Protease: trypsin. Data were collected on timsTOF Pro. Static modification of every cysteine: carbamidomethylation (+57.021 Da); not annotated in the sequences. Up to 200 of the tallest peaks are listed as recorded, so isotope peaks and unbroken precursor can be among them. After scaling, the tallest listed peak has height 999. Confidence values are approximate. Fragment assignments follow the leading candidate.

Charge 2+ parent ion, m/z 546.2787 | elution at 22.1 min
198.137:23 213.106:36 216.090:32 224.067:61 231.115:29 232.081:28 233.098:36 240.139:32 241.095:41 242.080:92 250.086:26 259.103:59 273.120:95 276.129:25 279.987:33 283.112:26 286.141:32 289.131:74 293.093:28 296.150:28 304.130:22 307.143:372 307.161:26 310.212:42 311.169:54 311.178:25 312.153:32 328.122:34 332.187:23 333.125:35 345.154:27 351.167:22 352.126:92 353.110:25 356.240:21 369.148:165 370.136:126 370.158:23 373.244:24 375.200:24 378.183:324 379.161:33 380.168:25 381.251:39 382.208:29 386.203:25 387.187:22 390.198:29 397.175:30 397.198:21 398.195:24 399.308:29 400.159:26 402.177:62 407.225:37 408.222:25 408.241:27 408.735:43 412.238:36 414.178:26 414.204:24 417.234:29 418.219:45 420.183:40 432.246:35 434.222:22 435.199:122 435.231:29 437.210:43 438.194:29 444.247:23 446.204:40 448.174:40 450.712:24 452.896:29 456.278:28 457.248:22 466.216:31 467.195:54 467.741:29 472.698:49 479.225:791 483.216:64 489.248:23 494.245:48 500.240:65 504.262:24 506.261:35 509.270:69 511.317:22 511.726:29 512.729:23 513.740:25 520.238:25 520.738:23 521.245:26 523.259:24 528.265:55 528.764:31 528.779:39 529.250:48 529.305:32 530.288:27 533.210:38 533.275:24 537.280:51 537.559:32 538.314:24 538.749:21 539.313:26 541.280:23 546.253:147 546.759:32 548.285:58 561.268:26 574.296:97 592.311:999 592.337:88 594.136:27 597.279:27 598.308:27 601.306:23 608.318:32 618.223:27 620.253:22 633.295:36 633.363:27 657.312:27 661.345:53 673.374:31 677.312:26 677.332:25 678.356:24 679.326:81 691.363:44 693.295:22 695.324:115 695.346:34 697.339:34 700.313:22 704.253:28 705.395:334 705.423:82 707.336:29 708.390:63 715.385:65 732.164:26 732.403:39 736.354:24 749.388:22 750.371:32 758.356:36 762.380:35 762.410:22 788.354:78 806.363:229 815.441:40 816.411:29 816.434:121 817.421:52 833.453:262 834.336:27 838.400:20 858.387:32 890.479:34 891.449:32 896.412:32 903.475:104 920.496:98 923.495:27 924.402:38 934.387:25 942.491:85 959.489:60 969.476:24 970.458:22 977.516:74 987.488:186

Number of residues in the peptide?
10 residues.

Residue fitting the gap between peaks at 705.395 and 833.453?
Between the peaks lies a gap of 128.058, matching glutamine (Q), for which the residue mass is 128.059.

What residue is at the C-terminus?
Residue: lysine (K).

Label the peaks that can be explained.
241.095 (b(3)-H2O), 242.080 (b(3)-NH3), 259.103 (b(3)), 273.120 (int(GSQ)), 289.131 (y(2)-H2O), 307.143 (y(2)), 369.148 (b(4)-H2O), 370.136 (b(4)-NH3), 378.183 (y(3)), 386.203 (int(GSQI)), 408.222 (y(7)-H2O++), 417.234 (y(7)++), 446.204 (int(LTAC)), 456.278 (int(QILT)), 479.225 (y(4)), 483.216 (b(5)-NH3), 489.248 (y(9)++), 500.240 (b(5)), 537.280 (parent-H2O++), 574.296 (y(5)-H2O), 592.311 (y(5)), 697.339 (b(7)-NH3), 705.395 (y(6)), 815.441 (y(7)-H2O), 816.434 (y(7)-NH3), 833.453 (y(7)), 903.475 (y(8)-NH3), 920.496 (y(8)), 959.489 (y(9)-H2O), 977.516 (y(9))

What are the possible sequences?
NGSQILTACK
How sure: 99%

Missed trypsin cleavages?
Zero missed sites.

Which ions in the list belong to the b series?
b3 and b5.